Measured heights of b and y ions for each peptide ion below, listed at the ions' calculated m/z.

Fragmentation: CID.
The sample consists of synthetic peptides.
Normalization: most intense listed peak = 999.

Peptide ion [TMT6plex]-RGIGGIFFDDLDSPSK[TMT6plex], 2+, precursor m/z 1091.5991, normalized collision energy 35
376.276	70	y1
386.271	20	b1
463.308	30	y2
556.377	10	b3
560.361	140	y3
596.837	10	b9++
647.393	999	y4
654.351	20	b10++
700.351	10	y10++
762.419	40	y5
768.406	50	b12++
783.504	20	b6
875.504	350	y6
903.965	20	b15++
930.572	20	b7
990.531	370	y7
1105.557	30	y8
1192.668	529	b9
1252.626	30	y9
1307.695	490	b10
1399.694	40	y10
1420.779	30	b11
1535.806	979	b12
1569.800	10	y12
1622.838	50	b13
1626.821	20	y13
1796.927	30	y15
1806.922	20	b15

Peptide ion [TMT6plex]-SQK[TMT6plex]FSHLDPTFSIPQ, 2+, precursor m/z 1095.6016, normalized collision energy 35
643.885	52	b7++
692.361	34	y6
701.398	999	b8++
789.414	52	y7
800.448	52	b10++
802.519	17	b3
873.983	207	b11++
917.499	276	b12++
949.587	52	b4
974.041	723	b13++
1022.567	69	b14++
1036.619	34	b5
1173.678	34	b6
1286.762	69	b7
1401.789	413	b8
1947.074	17	b13

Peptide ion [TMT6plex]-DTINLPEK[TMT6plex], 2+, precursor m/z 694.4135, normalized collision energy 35
345.197	170	b1
376.276	290	y1
446.245	160	b2
505.318	30	y2
559.329	200	b3
602.371	999	y3
673.372	460	b4
715.455	160	y4
786.456	619	b5
829.498	320	y5
883.509	20	b6
942.582	100	y6
1012.551	140	b7
1043.630	170	y7